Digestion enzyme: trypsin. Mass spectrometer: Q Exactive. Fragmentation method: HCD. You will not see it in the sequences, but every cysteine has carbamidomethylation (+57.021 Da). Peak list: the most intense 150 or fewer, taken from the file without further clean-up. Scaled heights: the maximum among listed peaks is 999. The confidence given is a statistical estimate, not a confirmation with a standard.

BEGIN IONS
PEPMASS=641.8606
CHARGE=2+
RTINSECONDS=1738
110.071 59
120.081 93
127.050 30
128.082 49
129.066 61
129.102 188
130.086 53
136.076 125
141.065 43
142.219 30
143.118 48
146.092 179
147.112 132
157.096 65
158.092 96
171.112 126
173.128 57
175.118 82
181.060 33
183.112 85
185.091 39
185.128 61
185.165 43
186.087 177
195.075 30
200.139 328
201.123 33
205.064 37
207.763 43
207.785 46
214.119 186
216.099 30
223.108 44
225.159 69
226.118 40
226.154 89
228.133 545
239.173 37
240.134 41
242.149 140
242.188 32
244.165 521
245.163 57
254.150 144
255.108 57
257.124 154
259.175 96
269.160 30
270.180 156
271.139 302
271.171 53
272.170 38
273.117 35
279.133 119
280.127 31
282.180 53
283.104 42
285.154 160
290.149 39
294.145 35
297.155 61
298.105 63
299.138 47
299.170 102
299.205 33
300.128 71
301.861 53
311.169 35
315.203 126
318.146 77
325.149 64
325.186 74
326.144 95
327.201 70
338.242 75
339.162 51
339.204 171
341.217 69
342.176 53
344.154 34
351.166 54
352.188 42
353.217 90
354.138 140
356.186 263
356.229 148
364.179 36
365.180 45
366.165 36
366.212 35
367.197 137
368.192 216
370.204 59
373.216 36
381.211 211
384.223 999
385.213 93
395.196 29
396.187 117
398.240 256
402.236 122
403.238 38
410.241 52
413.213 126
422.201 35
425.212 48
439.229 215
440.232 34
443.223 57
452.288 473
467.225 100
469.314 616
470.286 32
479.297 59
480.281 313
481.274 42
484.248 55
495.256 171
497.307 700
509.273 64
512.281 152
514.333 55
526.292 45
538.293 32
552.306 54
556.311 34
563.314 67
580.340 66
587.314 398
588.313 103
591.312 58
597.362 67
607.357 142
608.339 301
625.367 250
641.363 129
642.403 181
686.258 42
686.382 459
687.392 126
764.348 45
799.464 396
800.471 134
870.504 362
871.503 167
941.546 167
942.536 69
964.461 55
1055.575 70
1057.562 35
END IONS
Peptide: GGLNAAIVGQSAPK
ID confidence: very strong, 99%
Formula: C55H95N17O18
Calculated monoisotopic mass: 1281.7041 Da
Error: +2.0 ppm
Bonds covered: 10 of 13
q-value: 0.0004
Neutral mass: 1281.707 Da
Stretches of unproven order: G1-L3, G9-Q10
Fragment annotation: y1-H2O = 129.10, y1-NH3 = 130.09, y1 = 147.11, a3 = 200.14, y2-H2O = 226.15, b3 = 228.13, y2 = 244.17, internal-GQS-H2O = 255.11, internal-NAA = 257.12, internal-IVG = 270.18, internal-GQS = 273.12, internal-GLN = 285.15, internal-LNA = 299.17, y3 = 315.20, b4-NH3 = 325.15, internal-AIVG = 341.22, b4 = 342.18, internal-GQSA = 344.15, y4-H2O = 384.22, y4-NH3 = 385.21, b5-NH3 = 396.19, internal-IVGQ = 398.24, y4 = 402.24, y4 M+1 = 403.24, b5 = 413.21, b6-NH3 = 467.23, b6 = 484.25, y5-H2O = 512.28, y6 = 587.31, y6 M+1 = 588.31, y7 = 686.38, y8 = 799.46, y8 M+1 = 800.47, y9 = 870.50, y9 M+1 = 871.50, y10 = 941.55, y11 = 1055.58